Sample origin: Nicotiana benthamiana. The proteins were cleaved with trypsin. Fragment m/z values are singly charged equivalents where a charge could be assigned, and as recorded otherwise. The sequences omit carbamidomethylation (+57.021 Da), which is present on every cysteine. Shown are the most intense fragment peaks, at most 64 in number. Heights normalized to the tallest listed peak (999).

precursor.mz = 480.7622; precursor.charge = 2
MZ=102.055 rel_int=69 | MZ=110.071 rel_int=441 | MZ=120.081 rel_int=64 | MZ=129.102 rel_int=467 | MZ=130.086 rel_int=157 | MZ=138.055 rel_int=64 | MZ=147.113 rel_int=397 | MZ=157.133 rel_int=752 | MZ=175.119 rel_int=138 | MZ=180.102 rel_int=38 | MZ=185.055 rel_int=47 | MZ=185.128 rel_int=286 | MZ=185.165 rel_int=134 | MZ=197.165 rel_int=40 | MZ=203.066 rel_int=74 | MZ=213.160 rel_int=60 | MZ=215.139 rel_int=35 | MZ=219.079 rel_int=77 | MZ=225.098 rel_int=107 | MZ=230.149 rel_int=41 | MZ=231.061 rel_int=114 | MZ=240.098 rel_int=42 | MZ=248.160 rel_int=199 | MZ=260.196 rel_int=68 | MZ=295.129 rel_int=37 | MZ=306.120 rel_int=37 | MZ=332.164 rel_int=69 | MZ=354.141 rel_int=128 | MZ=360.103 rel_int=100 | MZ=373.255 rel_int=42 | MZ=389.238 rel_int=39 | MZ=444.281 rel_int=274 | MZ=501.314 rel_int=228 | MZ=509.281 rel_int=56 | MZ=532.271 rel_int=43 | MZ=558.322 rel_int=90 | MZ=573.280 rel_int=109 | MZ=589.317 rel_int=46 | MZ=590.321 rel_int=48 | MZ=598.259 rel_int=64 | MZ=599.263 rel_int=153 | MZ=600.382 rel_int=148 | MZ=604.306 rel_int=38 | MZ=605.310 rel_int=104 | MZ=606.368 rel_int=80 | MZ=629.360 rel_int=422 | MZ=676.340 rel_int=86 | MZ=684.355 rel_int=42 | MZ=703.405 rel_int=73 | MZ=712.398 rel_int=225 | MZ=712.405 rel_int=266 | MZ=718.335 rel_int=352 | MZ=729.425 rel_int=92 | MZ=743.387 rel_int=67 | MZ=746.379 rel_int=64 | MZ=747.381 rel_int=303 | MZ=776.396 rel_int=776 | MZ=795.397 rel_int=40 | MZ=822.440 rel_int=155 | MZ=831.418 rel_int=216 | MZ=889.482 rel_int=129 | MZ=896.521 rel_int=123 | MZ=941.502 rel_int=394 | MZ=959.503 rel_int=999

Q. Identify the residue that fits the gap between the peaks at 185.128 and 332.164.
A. Gap 147.036: methionine (M) with oxidation, residue mass 147.035.

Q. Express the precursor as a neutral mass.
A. Applying (m/z − 1.00728) × 2 yields 959.510 Da.

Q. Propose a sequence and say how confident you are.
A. ALM(+15.99)ANPSIK (near certain)

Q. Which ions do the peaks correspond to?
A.
y7: 776.396
a2: 157.133
y1-H2O: 129.102
y6: 629.360
y1: 147.113
b2: 185.128
y4: 444.281
y7-CH4SO: 712.398
y1-NH3: 130.086
y8: 889.482
y5: 558.322
b3: 332.164
y2: 260.196

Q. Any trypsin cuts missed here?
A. It has none.

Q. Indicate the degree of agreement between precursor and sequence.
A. The m/z calculates to 480.7628, so the error is -1.2 ppm.

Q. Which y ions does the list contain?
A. y1, y2, y4, y5, y6, y7 and y8.

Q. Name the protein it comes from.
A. Elongation factor TuA, chloroplastic (TUFA, Q40450, Nicotiana sylvestris), residues 250 to 258; number of other genes with the same peptide: 3.